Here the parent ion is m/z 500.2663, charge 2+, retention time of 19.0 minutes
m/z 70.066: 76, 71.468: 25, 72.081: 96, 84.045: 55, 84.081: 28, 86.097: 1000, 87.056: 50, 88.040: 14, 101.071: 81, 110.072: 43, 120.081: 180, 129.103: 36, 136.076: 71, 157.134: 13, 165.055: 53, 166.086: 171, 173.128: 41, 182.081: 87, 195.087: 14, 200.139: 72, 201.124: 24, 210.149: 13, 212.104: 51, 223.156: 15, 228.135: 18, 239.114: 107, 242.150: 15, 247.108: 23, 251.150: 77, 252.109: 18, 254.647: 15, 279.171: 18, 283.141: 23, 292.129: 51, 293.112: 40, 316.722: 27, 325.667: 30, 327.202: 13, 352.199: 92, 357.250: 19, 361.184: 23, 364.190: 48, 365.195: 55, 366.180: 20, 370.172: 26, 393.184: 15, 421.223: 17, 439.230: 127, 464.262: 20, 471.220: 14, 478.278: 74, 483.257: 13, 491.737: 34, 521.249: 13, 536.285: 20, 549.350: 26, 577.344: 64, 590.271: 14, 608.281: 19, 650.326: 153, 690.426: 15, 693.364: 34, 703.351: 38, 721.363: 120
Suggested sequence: THISPNAIF
How sure: 0.99
Close rivals: none
Mods: none
Formula: C46H70N12O13
Precursor mass error: -0.5 ppm
Matched intensity: 66%
Bonds covered: 7 of 8
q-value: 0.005
Source protein: Transcription factor SOX-9 (SOX9, P48436)
Protein positions: 196-204
Measured neutral mass: 998.518 Da
Matched peaks: 70.066 is Imm-P | 86.097 is Imm-L/I | 87.056 is Imm-N | 110.072 is Imm-H | 120.081 is Imm-F | 166.086 is y1 | 173.128 is internal IS-CO | 201.124 is internal IS | 212.104 is internal PN | 223.156 is internal HI-CO | 239.114 is b2 | 251.150 is internal HI | 279.171 is y2 | 283.141 is internal PNA | 325.667 is b6++ | 352.199 is b3 | 361.184 is b7++ | 370.172 is internal SPNA | 421.223 is b4-H2O | 439.230 is b4 | 536.285 is b5 | 650.326 is b6 | 693.364 is a7 | 703.351 is b7-H2O | 721.363 is b7

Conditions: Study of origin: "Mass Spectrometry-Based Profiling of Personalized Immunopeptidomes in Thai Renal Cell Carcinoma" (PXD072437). The sample is from Homo sapiens. Sample conditions: material: kidney tumour tissue; clinical group: renal cell carcinoma; extract: HLA class I immunopeptides (W6/32 immunoprecipitation); fraction: 4. Which protease was used? None; the peptides were measured undigested. These spectra were measured on Q Exactive HF.